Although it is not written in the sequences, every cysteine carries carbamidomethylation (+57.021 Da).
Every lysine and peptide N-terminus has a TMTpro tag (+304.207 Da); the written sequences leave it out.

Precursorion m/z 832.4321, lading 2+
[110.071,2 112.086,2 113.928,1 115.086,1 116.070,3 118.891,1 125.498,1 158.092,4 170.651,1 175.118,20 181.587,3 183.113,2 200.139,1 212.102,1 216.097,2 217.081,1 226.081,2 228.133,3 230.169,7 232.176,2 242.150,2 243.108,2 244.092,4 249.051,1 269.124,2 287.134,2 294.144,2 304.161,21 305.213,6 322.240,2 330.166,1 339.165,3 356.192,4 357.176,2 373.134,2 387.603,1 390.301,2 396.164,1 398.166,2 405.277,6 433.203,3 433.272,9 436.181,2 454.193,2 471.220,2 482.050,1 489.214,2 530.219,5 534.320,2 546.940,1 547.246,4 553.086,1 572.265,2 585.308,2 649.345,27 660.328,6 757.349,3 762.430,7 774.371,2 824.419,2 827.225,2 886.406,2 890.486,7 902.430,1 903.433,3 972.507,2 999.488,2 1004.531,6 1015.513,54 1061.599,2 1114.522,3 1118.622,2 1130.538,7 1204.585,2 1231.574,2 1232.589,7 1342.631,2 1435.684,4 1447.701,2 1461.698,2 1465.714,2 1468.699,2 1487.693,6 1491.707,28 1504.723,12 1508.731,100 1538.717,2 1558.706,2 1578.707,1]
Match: QTDIQNLNEER - 99%
Molecular formula: C62[13C]7H115N19[15N]2O26
Calculated monoisotopic mass: 1662.8498 Da
Protein: GATOR2 complex protein MIOS (Mios, Q8VE19)
Position in protein: 480-490
Order not fixed by the main ion series: none
Interpreted peaks: 175.118: y(1); 304.161: y(2); 433.203: y(3); 547.246: y(4); 660.328: y(5); 774.371: y(6); 902.430: y(7); 1015.513: y(8); 1130.538: y(9); 433.272: b(1); 534.320: b(2); 649.345: b(3); 762.430: b(4); 890.486: b(5); 1004.531: b(6); 158.092: y(1)-NH3; 287.134: y(2)-NH3; 530.219: y(4)-NH3; 757.349: y(6)-NH3; 405.277: a(1); 200.139: int(NL-CO); 216.097: int(NE-CO); 217.081: int(TD); 226.081: int(NE-H2O); 228.133: int(NL); 242.150: int(IQ); 243.108: int(QN); 244.092: int(NE); 330.166: int(TDI); 356.192: int(IQN); 357.176: int(DIQ); 373.134: int(NEE); 471.220: int(DIQN); 112.086: R-NH3 immonium; 305.213: intact tag

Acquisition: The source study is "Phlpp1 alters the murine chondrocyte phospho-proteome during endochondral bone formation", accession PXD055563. The material is from Mus musculus. Experimental condition: material: chondrocytes; extract: total protein (unenriched); fraction: 11. Peptides were generated by digestion with trypsin. Data acquired on Orbitrap Fusion Lumos.